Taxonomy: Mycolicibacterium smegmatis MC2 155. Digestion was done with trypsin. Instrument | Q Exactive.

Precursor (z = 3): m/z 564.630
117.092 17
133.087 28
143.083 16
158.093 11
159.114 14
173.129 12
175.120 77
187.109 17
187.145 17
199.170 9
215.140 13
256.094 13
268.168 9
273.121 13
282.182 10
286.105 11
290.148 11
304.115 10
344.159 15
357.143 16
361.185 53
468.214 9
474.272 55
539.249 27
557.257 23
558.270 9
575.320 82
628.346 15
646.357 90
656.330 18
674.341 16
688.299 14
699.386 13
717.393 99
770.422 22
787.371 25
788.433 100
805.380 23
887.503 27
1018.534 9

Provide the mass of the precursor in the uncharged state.
Multiplying (m/z − 1.00728) by 3 gives a neutral mass of 1690.868 Da.

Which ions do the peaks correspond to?
175.120 y1 +R; 290.148 y2 +D; 361.185 y3 +A; 474.272 y4 +L; 575.320 y5 +T; 646.357 y6 +A; 717.393 y7 +A; 788.433 y8 +A; 887.503 y9 +V; 1018.534 y10 +M; 187.109 b2 +VS; 674.341 b7; 805.380 b8 +M; 158.093 y1-NH3; 273.121 y2-NH3; 344.159 y3-NH3; 628.346 y6-H2O; 699.386 y7-H2O; 770.422 y8-H2O; 282.182 b3-H2O; 656.330 b7-H2O; 787.371 b8-H2O; 159.114 a2; 143.083 int AA; 187.145 int IT-CO; 215.140 int IT; 286.105 int TDS-H2O; 304.115 int TDS

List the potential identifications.
VSITDSAMVAAATLADR (99%)

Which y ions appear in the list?
y1, y2, y3, y4, y5, y6, y7, y8, y9 and y10.

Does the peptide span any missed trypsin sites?
None were missed.

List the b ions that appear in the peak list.
b2, b7 and b8.

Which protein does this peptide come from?
ATP-dependent Clp protease ATP-binding subunit ClpC1 (clpC1, A0R574), residues 372 to 388.